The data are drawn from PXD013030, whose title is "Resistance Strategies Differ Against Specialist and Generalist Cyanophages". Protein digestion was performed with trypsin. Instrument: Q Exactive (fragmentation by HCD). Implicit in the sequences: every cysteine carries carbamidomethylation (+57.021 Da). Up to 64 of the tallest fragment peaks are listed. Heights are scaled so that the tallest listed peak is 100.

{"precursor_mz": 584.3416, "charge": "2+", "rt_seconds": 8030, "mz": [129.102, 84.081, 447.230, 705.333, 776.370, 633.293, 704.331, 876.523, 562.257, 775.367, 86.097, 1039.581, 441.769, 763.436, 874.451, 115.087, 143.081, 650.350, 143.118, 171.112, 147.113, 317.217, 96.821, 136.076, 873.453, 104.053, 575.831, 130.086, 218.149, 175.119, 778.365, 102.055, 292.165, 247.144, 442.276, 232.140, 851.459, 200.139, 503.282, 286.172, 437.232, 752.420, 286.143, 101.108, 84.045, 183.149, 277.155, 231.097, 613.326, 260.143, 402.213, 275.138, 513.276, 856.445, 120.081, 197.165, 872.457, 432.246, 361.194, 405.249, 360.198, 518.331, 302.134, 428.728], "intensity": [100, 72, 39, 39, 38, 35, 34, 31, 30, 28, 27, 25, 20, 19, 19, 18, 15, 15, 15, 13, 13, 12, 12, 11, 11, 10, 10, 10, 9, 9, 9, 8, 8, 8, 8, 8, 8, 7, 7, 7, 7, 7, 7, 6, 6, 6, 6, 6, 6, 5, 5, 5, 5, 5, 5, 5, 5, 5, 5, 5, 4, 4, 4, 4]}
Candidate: KYLLFADVAK [very high, 99%]
Formula: C57H90N12O14
Theoretical neutral mass: 1166.6699 Da
Precursor error: -1.1 ppm
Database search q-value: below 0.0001
Neutral mass: 1166.669 Da
Order not fixed by the main ion series: none
Fragment ions: y1 at 147.113 | y2 at 218.149 | y3 at 317.217 | y4 at 432.246 | y5 at 503.282 | y6 at 650.350 | y7 at 763.436 | y8 at 876.523 | y9 at 1039.581 | b2 at 292.165 | b3 at 405.249 | b4 at 518.331 | b7 at 851.459 | y1-18 at 129.102 | y1-17 at 130.086 | y2-18 at 200.139 | b2-17 at 275.138 | a1 at 101.108 | p-17^2 at 575.831 | immonium K-17 at 84.081 | immonium L/I at 86.097 | immonium F at 120.081 | immonium Y at 136.076